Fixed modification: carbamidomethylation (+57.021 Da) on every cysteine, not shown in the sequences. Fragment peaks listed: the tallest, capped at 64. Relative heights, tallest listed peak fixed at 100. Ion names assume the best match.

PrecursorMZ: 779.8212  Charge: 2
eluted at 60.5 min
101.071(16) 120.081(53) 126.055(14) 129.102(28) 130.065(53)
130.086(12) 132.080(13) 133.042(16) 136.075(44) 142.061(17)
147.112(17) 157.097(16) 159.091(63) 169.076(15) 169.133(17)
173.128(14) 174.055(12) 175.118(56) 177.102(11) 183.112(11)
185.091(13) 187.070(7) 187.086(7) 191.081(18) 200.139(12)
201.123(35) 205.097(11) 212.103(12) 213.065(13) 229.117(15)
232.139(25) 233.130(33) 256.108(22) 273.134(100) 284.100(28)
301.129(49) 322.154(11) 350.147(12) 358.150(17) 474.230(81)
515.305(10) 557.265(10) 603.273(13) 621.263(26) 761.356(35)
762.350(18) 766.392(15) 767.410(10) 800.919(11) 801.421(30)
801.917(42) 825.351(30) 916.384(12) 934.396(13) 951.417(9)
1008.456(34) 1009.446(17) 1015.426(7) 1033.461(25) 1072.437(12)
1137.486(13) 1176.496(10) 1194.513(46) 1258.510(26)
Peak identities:
y1 +R 175.12
y4 +PSD 474.23
y5 +M[Oxidation] 621.26
y7 +GF 825.35
y8 +W[Trp->Kynurenin] 1015.43
y9 +G 1072.44
y11 +GE 1258.51
b2 +NW 301.13
b3 +G 358.15
y5-64 557.27
y7-64 761.36
y9-64 1008.46
y10-64 1137.49
y11-64 1194.51
b2-17 284.10
a2 273.13
immonium F 120.08
immonium W 159.09
Proposed sequence: NWGEGW[Trp->Kynurenin]GFM[Oxidation]PSDR
Reliability: 90%
Formula: C68H91N19O22S; Calculated mass: 1557.6307 Da; Precursor mass error: -1.8 ppm; Intensity explained: 46%; Bonds covered: 8 of 12; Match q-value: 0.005; Precursor neutral mass: 1557.628 Da; Order not shown by the fragments: N1-W2, G7-F8, P10-D12

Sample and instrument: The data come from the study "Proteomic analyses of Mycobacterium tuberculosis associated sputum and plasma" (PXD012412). The study covers Mycobacterium tuberculosis and Homo sapiens. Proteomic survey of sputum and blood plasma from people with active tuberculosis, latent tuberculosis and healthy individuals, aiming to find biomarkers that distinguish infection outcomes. Conditions of this sample: extract: FASP tryptic digest. Proteins were proteolysed with trypsin. Fragmentation was carried out by HCD, with Q Exactive as the instrument.